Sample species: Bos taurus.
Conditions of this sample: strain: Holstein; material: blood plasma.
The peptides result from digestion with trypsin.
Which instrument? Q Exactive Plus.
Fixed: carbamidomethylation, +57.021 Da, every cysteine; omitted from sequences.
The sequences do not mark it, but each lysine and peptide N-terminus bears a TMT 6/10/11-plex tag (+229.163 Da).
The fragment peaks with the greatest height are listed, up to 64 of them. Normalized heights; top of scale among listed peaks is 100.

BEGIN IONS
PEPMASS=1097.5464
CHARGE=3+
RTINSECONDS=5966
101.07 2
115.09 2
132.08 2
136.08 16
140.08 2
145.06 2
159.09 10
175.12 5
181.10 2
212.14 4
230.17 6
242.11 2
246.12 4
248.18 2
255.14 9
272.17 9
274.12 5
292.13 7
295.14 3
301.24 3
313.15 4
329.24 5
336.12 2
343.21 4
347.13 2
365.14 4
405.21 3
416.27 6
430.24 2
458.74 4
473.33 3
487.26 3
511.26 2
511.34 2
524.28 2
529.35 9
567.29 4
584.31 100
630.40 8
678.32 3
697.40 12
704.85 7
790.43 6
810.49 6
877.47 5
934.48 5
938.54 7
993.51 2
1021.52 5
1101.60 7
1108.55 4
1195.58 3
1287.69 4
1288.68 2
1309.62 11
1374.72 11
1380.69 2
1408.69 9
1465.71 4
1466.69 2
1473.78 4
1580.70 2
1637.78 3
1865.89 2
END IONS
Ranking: {"VSITCSGSSSNIGTYTVGWYQQVPGSGLR": 0.90}
Formula: C140[13C]4H225N38[15N]O47S
Monoisotopic mass: 3289.6240 Da
Precursor mass error: -2.0 ppm
Explained intensity: 29%
Bond coverage: 12 of 28
Taxon: Bos taurus
Observed mass: 3289.617 Da
Residues whose order the peaks leave open: I12-L28
Peak identities: 136.08 = immonium Y; 1309.62 = b11; 159.09 = immonium W; 529.35 = b3; 630.40 = b4; 790.43 = b5; 416.27 = b2; 230.17 = tag ion; 1021.52 = b8; 934.48 = b7; 329.24 = b1; 877.47 = b6; 175.12 = y1; 1108.55 = b9; 1195.58 = b10; 301.24 = a1; 242.11 = internal PGS; 511.34 = b3-H2O; 101.07 = immonium Q